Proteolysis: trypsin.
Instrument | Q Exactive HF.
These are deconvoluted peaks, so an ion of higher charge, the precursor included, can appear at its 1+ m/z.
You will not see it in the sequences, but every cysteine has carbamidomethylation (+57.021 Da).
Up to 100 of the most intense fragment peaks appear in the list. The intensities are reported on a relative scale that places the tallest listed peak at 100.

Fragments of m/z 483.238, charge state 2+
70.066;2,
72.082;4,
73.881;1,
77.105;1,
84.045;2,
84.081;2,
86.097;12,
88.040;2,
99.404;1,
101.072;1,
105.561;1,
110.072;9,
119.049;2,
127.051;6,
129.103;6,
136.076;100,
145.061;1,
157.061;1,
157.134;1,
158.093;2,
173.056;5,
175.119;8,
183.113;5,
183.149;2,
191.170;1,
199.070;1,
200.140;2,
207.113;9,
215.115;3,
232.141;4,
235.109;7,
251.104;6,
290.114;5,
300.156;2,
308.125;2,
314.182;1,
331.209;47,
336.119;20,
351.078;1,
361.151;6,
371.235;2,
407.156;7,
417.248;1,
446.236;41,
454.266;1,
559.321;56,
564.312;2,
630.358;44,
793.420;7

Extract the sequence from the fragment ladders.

Precursor: m/z 483.238; charge: 2+; neutral mass: 964.461 Da.

y ladder, starting at 19.018 for water plus a proton, read from the C-terminus:
y1 175.119: +156.101 = R
y2 232.141: +57.022 = G
y3 331.209: +99.068 = V
y4 446.236: +115.027 = D
y5 559.321: +113.085 = L/I
y6 630.358: +71.037 = A
y7 793.420: +163.062 = Y
Between the last y ion and the whole peptide (MH+): 172.05 = a mass that would fit D + G

In the b series, reading runs from the N-terminus and begins at a proton (1.007):
b2 173.056: +172.049 = a mass that would fit D + G
b3 336.119: +163.063 = Y
b4 407.156: +71.037 = A

These singly charged ions give only part of the sequence: <gap 172.049>YALDVGR. L = Leu or Ile.

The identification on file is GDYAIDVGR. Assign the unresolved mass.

GD weighs 172.048, for the gap of 172.049.
The whole peptide comes to 964.461 Da, against 964.461 measured.

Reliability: 99%
Assigned peaks:
y1: 175.119
y2: 232.141
y3: 331.209
y4: 446.236
y5: 559.321
y6: 630.358
y7: 793.420
b2: 173.056
b3: 336.119
b4: 407.156
y1-NH3: 158.093
y2-NH3: 215.115
y3-NH3: 314.182
a2: 145.061
a3: 308.125
int YA-CO: 207.113
int YA: 235.109
int AID: 300.156
Imm-V: 72.082
Imm-L/I: 86.097
Imm-D: 88.040
Imm-Y: 136.076